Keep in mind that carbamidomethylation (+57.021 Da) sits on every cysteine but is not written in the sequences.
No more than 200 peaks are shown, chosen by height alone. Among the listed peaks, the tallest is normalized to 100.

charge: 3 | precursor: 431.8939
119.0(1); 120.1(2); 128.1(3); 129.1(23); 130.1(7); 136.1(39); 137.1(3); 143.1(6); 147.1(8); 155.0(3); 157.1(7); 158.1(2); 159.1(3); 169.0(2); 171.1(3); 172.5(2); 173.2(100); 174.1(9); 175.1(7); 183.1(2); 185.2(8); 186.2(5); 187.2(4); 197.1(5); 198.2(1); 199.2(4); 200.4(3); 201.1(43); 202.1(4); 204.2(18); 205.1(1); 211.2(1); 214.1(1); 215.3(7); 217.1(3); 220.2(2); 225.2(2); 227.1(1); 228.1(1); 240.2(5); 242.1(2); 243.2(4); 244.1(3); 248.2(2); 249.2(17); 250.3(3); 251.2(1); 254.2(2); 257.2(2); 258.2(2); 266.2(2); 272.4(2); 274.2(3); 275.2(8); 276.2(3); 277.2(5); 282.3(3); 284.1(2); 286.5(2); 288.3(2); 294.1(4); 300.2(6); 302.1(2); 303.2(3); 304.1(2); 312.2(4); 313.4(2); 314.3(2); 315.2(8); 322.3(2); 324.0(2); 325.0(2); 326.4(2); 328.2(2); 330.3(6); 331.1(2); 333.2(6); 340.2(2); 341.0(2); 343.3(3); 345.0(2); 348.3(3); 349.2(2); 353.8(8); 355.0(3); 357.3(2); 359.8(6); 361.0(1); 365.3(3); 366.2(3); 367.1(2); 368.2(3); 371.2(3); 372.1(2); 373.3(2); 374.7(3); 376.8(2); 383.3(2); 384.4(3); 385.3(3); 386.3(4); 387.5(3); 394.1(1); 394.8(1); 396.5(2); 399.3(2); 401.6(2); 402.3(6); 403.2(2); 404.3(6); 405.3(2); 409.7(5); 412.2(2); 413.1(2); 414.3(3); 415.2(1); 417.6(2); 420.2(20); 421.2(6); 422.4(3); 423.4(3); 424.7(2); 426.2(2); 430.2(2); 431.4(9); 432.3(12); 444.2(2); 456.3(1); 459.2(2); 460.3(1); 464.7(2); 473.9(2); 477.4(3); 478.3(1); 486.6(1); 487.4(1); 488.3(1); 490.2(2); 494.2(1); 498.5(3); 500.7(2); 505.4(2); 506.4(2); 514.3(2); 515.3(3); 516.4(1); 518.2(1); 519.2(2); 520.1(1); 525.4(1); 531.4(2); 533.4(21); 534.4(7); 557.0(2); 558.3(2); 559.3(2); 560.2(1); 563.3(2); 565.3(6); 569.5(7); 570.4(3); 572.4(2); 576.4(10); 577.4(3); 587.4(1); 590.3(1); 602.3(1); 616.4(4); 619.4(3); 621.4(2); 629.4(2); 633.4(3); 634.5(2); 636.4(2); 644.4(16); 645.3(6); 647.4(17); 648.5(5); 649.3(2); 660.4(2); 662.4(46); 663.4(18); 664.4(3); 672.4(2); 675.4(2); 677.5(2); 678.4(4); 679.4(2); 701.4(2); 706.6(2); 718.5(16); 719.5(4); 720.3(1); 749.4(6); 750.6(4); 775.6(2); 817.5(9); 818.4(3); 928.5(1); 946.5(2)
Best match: YLAEVAAGDEKK
Reliability: 0.99
Other candidates: none found
PTMs: none
Elemental formula: C57H92N14O20
Calculated mass: 1292.6612 Da
Precursor error: -1.1 ppm
Explained intensity: 17%
Backbone bonds with an ion: 5 of 11
Observed mass: 1292.660 Da
What each peak is: 147.1 -> y1, 404.3 -> y3, 817.5 -> y8, 277.2 -> b2, 348.3 -> b3, 477.4 -> b4, 129.1 -> y1-H2O, 249.2 -> a2, 576.4 -> y5 or b5, 647.4 -> y6 or b6, 718.5 -> y7 or b7, 136.1 -> imm Y, 405.3 -> y3 M+1, 818.4 -> y8 M+1

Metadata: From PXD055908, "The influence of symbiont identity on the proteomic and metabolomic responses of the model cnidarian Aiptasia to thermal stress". Sample: Exaiptasia diaphana. Experimental condition: material: host tissue fraction (symbionts removed). Proteolytic enzyme: trypsin. The fragmentation method was HCD, and the measurements were made on Orbitrap Fusion Lumos. Fragments were measured at unit resolution, so match them within 0.5 m/z.